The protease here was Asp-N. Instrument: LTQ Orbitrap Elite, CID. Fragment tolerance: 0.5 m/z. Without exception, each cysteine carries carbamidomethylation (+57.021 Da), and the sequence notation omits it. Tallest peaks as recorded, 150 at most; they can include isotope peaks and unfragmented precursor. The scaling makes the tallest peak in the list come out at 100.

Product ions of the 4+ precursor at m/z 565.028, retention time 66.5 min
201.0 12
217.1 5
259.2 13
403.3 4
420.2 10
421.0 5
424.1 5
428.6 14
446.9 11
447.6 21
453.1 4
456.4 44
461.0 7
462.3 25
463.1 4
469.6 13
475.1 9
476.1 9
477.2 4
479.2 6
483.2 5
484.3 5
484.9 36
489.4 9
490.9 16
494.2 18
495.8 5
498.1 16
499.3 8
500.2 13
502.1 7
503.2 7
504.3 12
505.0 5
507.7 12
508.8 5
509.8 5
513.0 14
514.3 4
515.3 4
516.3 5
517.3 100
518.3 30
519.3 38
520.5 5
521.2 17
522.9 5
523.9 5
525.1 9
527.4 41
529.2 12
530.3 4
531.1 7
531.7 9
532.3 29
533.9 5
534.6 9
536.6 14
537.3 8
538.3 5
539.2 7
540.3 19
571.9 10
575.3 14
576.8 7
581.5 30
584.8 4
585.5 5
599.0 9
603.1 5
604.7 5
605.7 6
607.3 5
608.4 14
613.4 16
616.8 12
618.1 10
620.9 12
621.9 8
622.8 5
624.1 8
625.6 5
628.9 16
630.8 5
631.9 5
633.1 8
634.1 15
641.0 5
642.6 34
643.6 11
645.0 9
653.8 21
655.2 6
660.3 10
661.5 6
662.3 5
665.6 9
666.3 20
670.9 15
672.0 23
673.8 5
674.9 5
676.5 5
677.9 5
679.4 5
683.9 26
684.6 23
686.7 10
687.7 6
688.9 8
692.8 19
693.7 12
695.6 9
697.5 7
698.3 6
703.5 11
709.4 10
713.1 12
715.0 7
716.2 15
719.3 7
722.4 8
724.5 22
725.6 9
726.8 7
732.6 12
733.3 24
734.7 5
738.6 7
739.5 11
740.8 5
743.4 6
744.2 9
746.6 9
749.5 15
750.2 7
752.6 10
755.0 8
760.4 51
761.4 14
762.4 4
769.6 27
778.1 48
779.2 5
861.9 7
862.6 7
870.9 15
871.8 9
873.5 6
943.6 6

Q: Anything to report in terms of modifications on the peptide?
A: Negative.

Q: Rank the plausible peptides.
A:
1. DENFRKGEVAHTLGWPMRN	0.99

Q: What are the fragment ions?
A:
517.3  y4
760.4  y6
778.1  b14^2+
519.3  b14^3+
642.6  b11^2+
518.3  y4 M+1
692.8  b12^2+
870.9  b15^2+
749.5  b13^2+
761.4  y6 M+1
703.5  y5
420.2  y3
873.5  y7

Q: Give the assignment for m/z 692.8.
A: m/z 692.8 is labelled b12^2+, which refers to the first 12 residues (DENFRKGEVAHT), charge 2+.